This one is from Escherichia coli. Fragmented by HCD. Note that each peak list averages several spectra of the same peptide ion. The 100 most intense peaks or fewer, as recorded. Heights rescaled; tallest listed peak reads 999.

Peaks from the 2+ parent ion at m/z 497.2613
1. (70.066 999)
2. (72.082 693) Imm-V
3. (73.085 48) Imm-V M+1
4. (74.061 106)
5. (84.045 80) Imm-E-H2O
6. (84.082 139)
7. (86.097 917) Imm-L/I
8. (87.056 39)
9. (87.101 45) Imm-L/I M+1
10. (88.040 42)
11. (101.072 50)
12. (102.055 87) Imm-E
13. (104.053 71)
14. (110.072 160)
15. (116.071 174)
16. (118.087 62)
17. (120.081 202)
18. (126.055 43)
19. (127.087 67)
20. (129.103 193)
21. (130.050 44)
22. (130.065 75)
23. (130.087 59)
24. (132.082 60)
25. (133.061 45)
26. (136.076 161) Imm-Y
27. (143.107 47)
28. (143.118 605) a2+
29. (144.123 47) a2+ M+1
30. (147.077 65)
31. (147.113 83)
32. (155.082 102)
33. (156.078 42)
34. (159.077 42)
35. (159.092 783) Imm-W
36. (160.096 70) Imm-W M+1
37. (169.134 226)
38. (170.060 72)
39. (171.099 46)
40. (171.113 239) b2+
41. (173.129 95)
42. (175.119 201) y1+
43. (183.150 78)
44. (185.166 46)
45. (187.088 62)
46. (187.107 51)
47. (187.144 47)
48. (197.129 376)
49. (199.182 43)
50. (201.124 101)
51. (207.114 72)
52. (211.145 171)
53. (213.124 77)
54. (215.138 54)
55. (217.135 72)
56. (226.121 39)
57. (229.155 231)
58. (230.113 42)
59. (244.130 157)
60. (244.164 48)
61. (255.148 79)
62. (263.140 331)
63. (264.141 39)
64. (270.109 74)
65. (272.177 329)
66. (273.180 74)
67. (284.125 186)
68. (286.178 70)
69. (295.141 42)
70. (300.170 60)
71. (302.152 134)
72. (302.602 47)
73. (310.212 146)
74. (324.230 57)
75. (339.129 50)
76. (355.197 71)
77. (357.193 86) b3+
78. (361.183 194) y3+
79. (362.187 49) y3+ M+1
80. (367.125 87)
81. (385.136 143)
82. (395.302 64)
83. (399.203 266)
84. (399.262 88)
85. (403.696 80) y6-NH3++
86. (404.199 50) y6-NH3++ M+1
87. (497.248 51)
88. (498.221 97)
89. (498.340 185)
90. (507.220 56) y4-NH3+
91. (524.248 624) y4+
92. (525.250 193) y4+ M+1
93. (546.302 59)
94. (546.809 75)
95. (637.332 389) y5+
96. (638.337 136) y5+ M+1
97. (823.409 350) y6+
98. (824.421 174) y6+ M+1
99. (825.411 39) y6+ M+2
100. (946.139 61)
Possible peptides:
* AVWIYGER (0.99)
Formula: C47H68N12O12; Theoretical neutral mass: 992.5080 Da; Intensity explained: 44%; Residues whose order the peaks leave open: A1-V2, G6-E7